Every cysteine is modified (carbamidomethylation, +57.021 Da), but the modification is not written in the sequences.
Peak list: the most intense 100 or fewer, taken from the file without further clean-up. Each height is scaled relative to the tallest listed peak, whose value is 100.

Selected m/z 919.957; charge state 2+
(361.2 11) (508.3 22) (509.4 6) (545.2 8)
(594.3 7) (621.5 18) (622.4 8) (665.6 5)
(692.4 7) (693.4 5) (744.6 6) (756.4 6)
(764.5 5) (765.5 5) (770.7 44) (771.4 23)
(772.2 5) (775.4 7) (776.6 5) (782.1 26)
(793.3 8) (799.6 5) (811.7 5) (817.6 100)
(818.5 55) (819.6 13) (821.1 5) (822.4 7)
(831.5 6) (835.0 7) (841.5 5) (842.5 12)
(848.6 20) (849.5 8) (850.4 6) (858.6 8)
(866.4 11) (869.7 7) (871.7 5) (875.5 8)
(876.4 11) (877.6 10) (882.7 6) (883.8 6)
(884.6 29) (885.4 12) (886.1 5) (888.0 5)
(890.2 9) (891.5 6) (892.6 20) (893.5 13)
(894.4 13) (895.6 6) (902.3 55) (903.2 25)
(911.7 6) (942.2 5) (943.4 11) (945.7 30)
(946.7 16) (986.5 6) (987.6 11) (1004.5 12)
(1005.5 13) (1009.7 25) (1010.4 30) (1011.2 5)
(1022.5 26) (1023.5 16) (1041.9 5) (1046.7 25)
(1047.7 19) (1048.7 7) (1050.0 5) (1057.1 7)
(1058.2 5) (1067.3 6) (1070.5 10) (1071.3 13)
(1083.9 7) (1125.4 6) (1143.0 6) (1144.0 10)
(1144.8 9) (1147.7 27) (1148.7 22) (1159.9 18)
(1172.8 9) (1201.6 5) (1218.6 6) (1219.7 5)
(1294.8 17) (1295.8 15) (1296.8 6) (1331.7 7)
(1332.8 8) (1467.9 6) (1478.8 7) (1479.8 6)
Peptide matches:
- WADGDFTTQPVLFSVR, very high, 99%
Chemical formula: C85H123N21O25 | Matched intensity: 43% | Bond coverage: 8 of 15 | Protein: Pherophorin domain-containing protein (CHLRE_14g612633v5, A0A2K3CXE4) | Position in protein: 10121-10136 | Protein's organism: Chlamydomonas reinhardtii | Stretches of unproven order: W1-D5, P10-V11, S14-R16
What each peak is:
361.2	y3
508.3	y4
509.4	y4 isotope
545.2	b5
621.5	y5
622.4	y5 isotope
692.4	b6
775.4	b7-H2O
793.3	b7
799.6	y7-H2O
817.6	y7
818.5	y7 isotope
876.4	b8-H2O
945.7	y8
946.7	y8 isotope
1004.5	b9-H2O
1005.5	b9-NH3
1022.5	b9
1023.5	b9 isotope
1046.7	y9
1047.7	y9 isotope
1147.7	y10
1148.7	y10 isotope
1201.6	b11-NH3
1218.6	b11
1219.7	b11 isotope
1294.8	y11
1295.8	y11 isotope
1331.7	b12
1332.8	b12 isotope
1478.8	b13
1479.8	b13 isotope

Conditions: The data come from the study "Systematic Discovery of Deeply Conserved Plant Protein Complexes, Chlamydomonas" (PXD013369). This one is from Chlamydomonas reinhardtii. The sample: run type: fraction series; strain: UTEX 2337 (cell wall-less); material: whole cells; extract: nuclear extract (CelLytic PN kit); method: size exclusion fractionation (BioSep-SEC-s4000), Orbitrap Fusion; fraction: 27. The protease here was trypsin. The fragment scans are low resolution (about ±0.5 m/z).